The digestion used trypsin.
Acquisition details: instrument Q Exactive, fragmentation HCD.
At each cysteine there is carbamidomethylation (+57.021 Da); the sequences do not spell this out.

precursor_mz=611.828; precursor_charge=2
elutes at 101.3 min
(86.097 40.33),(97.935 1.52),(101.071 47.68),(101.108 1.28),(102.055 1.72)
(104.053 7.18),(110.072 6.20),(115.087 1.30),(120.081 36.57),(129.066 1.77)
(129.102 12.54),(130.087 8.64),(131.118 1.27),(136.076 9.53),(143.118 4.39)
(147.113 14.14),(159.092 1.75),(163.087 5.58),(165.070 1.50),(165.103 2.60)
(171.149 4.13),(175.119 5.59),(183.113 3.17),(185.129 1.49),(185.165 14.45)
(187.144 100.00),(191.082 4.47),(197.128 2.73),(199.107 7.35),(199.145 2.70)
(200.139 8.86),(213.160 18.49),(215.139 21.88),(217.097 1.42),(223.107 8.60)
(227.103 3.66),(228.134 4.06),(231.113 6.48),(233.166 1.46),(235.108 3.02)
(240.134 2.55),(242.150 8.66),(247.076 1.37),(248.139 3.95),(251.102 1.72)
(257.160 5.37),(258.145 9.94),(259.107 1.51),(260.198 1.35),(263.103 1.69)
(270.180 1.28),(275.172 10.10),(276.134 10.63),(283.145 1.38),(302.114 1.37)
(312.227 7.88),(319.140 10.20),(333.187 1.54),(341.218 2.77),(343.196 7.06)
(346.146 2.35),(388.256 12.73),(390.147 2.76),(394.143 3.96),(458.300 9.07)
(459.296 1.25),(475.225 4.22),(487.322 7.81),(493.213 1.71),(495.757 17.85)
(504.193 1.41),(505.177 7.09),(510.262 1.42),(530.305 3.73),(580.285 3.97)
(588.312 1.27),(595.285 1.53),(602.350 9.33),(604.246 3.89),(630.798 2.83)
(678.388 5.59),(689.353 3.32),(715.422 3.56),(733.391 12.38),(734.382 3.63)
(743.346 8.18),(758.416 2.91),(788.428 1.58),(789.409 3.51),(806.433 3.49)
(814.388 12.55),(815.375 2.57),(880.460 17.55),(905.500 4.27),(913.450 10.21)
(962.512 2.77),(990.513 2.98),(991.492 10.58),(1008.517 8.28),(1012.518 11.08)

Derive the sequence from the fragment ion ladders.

The precursor ion (m/z 611.828, charge 2+) has a neutral mass of 1221.641 Da.

y-ion series, C-terminus onward, starting at 19.018 (water plus a proton):
y1 147.113: +128.095 = K
y2 275.172: +128.059 = Q
y3 388.256: +113.084 = L/I
y4 487.322: +99.066 = V
y5 602.350: +115.028 = D
y6 733.391: +131.041 = M
y7 880.460: +147.069 = F
y8 1008.517: +128.057 = Q
Beyond the last y ion, up to the whole peptide (MH+): 214.13 = possibly L/I + T (order not shown)

b series | from N-terminus | start H+ (1.007):
b2 215.139: +214.132 = possibly L/I + T (order not shown)
b3 343.196: +128.057 = Q

Partial sequence: [214.132]QFMDVLQK. Mass does not tell L from I, so L stands for either.

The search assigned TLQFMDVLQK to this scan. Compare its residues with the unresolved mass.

TL accounts for the 214.132 gap (calc. 214.132).
Its calculated mass is 1221.643 Da, and the precursor gives 1221.641.

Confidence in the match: secure
Ion assignments: 86.097 imm L/I, 101.071 imm Q, 101.108 imm K, 104.053 imm M, 120.081 imm F, 129.102 y(1)-18, 130.087 y(1)-17, 147.113 y(1), 185.165 int(VL-28), 187.144 a(2), 197.128 b(2)-18, 213.160 int(VL), 215.139 b(2), 242.150 int(LQ), 247.076 int(MD), 248.139 int(QF-28), 257.160 y(2)-18, 258.145 y(2)-17, 275.172 y(2), 276.134 int(QF), 341.218 int(VLQ), 343.196 b(3), 346.146 int(MDV), 388.256 y(3), 394.143 int(FMD), 487.322 y(4), 493.213 int(FMDV), 495.757 y(8)-18(2+), 602.350 y(5), 733.391 y(6), 880.460 y(7), 990.513 y(8)-18, 991.492 y(8)-17, 1008.517 y(8)